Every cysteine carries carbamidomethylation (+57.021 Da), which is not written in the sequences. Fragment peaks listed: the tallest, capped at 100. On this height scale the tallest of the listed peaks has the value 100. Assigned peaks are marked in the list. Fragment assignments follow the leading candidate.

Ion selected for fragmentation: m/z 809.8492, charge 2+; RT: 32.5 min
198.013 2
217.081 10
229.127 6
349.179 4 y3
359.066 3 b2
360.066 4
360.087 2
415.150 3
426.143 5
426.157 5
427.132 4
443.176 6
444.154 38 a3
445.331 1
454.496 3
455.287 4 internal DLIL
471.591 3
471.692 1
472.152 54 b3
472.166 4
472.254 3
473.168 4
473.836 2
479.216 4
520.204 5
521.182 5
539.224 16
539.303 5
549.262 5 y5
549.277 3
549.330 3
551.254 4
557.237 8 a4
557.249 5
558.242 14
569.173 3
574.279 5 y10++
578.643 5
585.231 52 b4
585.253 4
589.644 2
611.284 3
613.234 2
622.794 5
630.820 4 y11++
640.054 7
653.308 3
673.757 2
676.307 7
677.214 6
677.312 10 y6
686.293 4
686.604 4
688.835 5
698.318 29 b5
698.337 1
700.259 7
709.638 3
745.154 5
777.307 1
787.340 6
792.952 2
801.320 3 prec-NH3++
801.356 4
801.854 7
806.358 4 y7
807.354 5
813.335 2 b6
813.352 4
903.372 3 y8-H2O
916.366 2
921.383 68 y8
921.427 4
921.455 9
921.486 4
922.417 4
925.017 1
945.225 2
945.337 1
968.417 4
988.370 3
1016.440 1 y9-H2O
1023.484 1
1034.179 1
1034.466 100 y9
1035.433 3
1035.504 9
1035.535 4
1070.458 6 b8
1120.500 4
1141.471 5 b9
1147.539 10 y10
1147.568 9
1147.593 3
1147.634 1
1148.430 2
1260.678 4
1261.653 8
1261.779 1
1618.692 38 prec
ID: Y(ph)DLILDEQAEDSK (prob. 0.99)
PTMs: phosphorylation on Y1 | Monoisotopic mass: 1617.6811 Da | Precursor error: +1.7 ppm | Explained intensity: 58% | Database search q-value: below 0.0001 | Protein match: Peptidyl-prolyl cis-trans isomerase-like 4 (PPIL4, Q8WUA2) | Neutral mass: 1617.684 Da | Residues whose order the peaks leave open: Y1-D2, D11-K13

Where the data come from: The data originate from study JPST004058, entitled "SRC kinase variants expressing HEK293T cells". The specimen is from Homo sapiens. Sample details: strain: HEK293T; material: cell lysate; extract: TiO2 phosphopeptide enrichment. The peptides result from digestion with trypsin.